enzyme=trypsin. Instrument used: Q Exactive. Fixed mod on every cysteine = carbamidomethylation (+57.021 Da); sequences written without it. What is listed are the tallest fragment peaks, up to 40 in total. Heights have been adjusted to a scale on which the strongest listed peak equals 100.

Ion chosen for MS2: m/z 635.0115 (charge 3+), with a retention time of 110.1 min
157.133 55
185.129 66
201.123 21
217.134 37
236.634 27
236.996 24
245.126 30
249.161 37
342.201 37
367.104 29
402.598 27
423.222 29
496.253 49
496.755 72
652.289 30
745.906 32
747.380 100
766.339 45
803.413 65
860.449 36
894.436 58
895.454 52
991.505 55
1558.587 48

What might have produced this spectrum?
{"LALDLLEQIKNGGDFEK": "99%"}

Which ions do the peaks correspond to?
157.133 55 a2
185.129 66 b2
201.123 21 ?
217.134 37 ?
236.634 27 ?
236.996 24 ?
245.126 30 ?
249.161 37 ?
342.201 37 LDL internal
367.104 29 ?
402.598 27 ?
423.222 29 y3
496.253 49 ?
496.755 72 ?
652.289 30 y6
745.906 32 y13++
747.380 100 ?
766.339 45 y7
803.413 65 y14++
860.449 36 ?
894.436 58 y8
895.454 52 y16++
991.505 55 ?
1558.587 48 ?

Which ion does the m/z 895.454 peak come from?
m/z 895.454, ion y16++, the last 16 residues (ALDLLEQIKNGGDFEK), charge 2+.

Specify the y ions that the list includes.
y3, y6, y7, y8, y13, y14 and y16.

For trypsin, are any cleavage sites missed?
Yes; the enzyme missed 1, after K10.

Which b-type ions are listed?
b2.